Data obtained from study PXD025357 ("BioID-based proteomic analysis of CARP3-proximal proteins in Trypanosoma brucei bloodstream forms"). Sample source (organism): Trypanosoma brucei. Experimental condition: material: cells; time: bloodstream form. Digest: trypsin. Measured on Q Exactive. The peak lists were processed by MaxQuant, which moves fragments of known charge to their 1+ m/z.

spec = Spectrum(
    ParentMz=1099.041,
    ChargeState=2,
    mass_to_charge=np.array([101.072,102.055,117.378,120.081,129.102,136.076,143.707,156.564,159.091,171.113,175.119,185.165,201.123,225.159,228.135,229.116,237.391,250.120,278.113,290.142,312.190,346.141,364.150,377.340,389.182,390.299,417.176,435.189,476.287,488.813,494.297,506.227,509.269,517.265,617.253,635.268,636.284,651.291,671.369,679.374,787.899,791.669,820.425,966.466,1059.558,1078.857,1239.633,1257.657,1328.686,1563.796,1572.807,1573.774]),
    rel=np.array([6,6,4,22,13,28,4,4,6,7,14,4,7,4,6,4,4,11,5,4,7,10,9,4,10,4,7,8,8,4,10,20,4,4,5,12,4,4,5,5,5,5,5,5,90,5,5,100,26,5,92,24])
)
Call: DFTAAEYAAPTPPWAVFQSK [90%]
PTMs: none
Elemental formula: C104H145N23O30
Calculated mass: 2196.0528 Da
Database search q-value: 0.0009
Protein match: tRNA 4-demethylwyosine synthase (AdoMet-dependent) (Tb07.21H15.230, Q57XT3)
Position in protein: 791-810
Organism: Trypanosoma brucei
Observed mass: 2196.067 Da
Assigned peaks: y4 (509.269), y6 (679.374), y9 (1059.558), y11 (1257.657), y12 (1328.686), b3 (364.150), b4 (435.189), b5 (506.227), b6 (635.268), y1-H2O (129.102), y11-H2O (1239.633), b3-H2O (346.141), b4-H2O (417.176), b6-H2O (617.253), internal AV (171.113), imm(Q) (101.072), imm(E) (102.055), imm(F) (120.081), imm(Y) (136.076), imm(W) (159.091)